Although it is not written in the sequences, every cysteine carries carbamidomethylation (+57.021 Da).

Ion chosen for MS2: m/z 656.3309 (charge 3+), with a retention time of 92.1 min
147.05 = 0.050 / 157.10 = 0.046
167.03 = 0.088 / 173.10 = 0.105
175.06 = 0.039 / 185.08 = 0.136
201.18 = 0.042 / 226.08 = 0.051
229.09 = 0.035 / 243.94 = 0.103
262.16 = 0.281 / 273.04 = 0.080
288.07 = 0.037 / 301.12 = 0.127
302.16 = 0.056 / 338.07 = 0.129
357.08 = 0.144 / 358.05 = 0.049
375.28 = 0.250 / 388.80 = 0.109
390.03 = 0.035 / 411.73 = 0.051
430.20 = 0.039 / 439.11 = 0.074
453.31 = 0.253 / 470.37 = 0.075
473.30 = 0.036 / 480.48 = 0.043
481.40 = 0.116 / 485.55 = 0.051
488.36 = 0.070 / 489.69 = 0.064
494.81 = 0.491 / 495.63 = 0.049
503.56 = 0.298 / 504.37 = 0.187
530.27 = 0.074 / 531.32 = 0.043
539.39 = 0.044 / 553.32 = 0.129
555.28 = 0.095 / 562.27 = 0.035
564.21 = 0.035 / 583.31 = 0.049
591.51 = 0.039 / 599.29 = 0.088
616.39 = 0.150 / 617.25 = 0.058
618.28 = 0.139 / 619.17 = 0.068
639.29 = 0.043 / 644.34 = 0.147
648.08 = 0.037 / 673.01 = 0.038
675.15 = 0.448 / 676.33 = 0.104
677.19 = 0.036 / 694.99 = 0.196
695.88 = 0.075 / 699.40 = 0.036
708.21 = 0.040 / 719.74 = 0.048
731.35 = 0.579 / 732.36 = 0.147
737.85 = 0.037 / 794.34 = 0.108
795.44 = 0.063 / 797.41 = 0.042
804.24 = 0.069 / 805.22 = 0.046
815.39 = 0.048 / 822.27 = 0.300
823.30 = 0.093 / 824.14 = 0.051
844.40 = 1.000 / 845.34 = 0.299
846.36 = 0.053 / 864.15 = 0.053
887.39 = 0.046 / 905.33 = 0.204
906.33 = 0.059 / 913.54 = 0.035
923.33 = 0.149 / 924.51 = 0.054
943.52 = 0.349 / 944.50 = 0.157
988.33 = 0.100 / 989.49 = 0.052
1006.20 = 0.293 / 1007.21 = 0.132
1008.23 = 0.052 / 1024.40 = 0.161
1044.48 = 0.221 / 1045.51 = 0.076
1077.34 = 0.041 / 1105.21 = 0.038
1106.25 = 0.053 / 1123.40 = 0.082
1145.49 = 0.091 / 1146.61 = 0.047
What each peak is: 147.05 y1 +K, 262.16 y2 +D, 375.28 y3 +I, 488.36 y4 +L, 616.39 y5 +Q, 731.35 y6 +D, 844.40 y7 +L, 943.52 y8 +V, 1044.48 y9 +T, 1145.49 y10 +T, 301.12 b2 +HY, 618.28 b5 +TTD, 675.15 b6 +G, 338.07 b6(2+), 822.27 b7 +F, 923.33 b8 +T, 1024.40 b9 +T, 1123.40 b10 +V, 562.27 b10(2+), 599.29 y5-17, 905.33 b8-18, 453.31 b8-18(2+), 553.32 b10-18(2+), 273.04 a2, 794.34 a7, 617.25 y5+i, 619.17 b5+i, 732.36 y6+i, 823.30 b7+i, 845.34 y7+i, 906.33 b8-18+i, 924.51 b8+i, 944.50 y8+i, 1045.51 y9+i, 1146.61 y10+i
Rank 1: HYTTDGFTTVLDQLIDK [confident]
Modified residues: none; Formula: C88H135N21O30; Monoisotopic mass: 1965.9684 Da; Precursor mass error: +1.3 ppm; Backbone bonds with an ion: 13 of 16; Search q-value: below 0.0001; Protein: Electron transfer flavoprotein FAD-binding domain protein (etfA, D6GU06); Location: 73-89; Organism: Filifactor alocis; Order not fixed by the main ion series: H1-Y2, T3-D5

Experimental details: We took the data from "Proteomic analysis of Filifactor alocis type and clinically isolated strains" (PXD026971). The biological source of the sample is Filifactor alocis. Experimental condition: material: cells; medium: fastidious anaerobe agar; time: 3 days; extract: tryptic digest (PreOmics iST). The protease here was trypsin. The measurements used Orbitrap Fusion as the mass spectrometer and HCD for fragmentation. Fragment m/z values are accurate only to about 0.5.